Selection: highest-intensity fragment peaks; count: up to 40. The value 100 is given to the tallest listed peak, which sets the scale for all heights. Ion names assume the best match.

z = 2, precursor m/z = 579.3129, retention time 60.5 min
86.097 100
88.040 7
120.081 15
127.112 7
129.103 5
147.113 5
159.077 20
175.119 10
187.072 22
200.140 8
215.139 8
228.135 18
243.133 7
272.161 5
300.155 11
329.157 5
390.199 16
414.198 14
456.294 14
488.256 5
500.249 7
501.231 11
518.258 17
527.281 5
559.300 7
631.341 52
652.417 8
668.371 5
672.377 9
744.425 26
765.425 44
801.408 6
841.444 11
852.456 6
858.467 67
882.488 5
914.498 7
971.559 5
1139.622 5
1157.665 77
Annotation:
147.113	y(1) +K
390.199	y(3) +NE
518.258	y(4) +Q
631.341	y(5) +L
744.425	y(6) +I
858.467	y(7) +N
971.559	y(8) +I
187.072	b(2) +DA
300.155	b(3) +I
414.198	b(4) +N
527.281	b(5) +I
129.103	y(1)-H2O
500.249	y(4)-H2O
501.231	y(4)-NH3
841.444	y(7)-NH3
88.040	a(1)
159.077	a(2)
272.161	a(3)
200.140	internal-IN-CO
228.135	internal-IN
86.097	L/I immonium
What it could be:
1) DAINILQNEK 99%
Modified residues: none
Error: +2.1 ppm
Cleavages seen: 7 of 9
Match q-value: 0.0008
Protein's organism: Homo sapiens
Precursor neutral mass: 1156.611 Da

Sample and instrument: Organism of origin: Homo sapiens. Recorded for this sample: extract: MHC class I immunoprecipitated peptides. Enzyme: none (no digestion step). Measured on orbitrap.